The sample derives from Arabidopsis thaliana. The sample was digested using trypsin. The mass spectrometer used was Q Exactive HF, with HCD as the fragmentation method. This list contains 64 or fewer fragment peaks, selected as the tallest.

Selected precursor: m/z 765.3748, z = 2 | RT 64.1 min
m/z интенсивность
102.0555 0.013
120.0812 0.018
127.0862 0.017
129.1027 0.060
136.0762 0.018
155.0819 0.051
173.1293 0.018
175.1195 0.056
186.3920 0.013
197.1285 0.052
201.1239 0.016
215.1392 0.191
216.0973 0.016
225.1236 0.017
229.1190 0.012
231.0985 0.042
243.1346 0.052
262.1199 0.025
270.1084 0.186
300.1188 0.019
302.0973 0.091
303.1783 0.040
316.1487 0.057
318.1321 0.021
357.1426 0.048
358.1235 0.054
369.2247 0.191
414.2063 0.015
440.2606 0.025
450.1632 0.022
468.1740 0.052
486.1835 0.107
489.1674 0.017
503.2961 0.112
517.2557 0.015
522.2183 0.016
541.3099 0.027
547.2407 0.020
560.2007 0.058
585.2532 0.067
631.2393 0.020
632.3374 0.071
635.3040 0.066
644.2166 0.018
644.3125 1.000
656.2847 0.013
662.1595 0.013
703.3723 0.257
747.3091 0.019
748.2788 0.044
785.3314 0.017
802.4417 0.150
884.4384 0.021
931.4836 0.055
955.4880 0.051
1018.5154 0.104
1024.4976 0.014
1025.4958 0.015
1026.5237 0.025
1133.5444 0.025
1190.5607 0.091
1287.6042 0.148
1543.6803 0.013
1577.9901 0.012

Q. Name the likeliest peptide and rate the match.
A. ELPGDSEVAESLQR
Confidence: 99%
Alternatives: none

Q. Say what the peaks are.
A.
a(1)+	102.0555
int PG-CO	127.0862
int PG	155.0819
int SL-CO	173.1293
y(1)+	175.1195
int SL	201.1239
a(2)+	215.1392
b(2)-H2O+	225.1236
int EV	229.1190
b(2)+	243.1346
int PGD	270.1084
y(2)+	303.1783
int SEV	316.1487
int PGDS	357.1426
int PGDSE	486.1835
y(4)+	503.2961
int PGDSEV	585.2532
y(5)+	632.3374
y(12)-H2O++	635.3040
y(12)++	644.3125
y(6)+	703.3723
y(7)+	802.4417
y(8)+	931.4836
y(9)+	1018.5154
y(10)+	1133.5444
y(11)+	1190.5607
y(12)+	1287.6042

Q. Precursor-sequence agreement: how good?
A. Against the calculated m/z of 765.3757, the error is -1.2 ppm.

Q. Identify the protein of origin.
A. TPR repeat-containing thioredoxin TTL4 (TTL4, Q84JR9), residues 546 to 559; the same sequence is also encoded elsewhere (other genes: 2).